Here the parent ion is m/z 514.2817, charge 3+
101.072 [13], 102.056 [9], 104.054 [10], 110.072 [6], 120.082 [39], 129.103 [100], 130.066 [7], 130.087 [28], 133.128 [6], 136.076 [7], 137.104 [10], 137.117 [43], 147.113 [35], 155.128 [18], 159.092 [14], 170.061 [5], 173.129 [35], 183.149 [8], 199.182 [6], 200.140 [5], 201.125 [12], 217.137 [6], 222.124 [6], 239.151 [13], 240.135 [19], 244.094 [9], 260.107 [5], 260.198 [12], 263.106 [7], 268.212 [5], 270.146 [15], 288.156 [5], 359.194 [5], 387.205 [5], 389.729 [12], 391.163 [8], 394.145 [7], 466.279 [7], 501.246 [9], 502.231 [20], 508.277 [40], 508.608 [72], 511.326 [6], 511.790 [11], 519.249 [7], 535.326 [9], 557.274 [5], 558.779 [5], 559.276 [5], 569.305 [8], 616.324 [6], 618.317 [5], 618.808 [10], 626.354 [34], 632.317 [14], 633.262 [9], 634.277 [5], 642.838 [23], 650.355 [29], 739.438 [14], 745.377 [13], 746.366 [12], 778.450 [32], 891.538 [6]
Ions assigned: 147.113 y1 +K | 260.198 y2 +L | 535.326 y4 +QF | 650.355 y5 +D | 778.450 y6 +K | 389.729 y6^2 | 891.538 y7 +I | 511.790 y8^2 +M | 569.305 y9^2 +D | 642.838 y10^2 +F | 129.103 y1-H2O | 130.087 y1-NH3 | 239.151 b2-H2O | 240.135 b2-NH3 | 387.205 b3-NH3 | 501.246 b4-H2O | 502.231 b4-NH3 | 745.377 b6-H2O | 558.779 b9-H2O^2 | 559.276 b9-NH3^2 | 632.317 b10-H2O^2 | 101.072 a1 | 508.277 parent-H2O^3 | 508.608 parent-NH3^3 | 244.094 internal DQ | 263.106 internal FD | 391.163 internal DQF | 394.145 internal FDM | 104.054 imm(M) | 120.082 imm(F)
Candidates:
* QKFDMIKDQFLK, secure, 99%
Chemical formula: C71H113N17O19S
Calculated mass: 1539.8119 Da
Precursor mass error: +7.3 ppm
Bond coverage: 9 of 11
Observed mass: 1539.823 Da
Residues the ladder does not order: Q1-K2, Q9-F10

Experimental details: The material is from Homo sapiens. Sample conditions: extract: whole proteome; method: triplex SILAC (light/medium/heavy), basic reversed-phase fractionation, Q Exactive; silac mix: light DMSO, medium lenalidomide 1 uM, heavy lenalidomide 10 uM; fraction: 14. Digestion was done with trypsin. The experiment used HCD for fragmentation.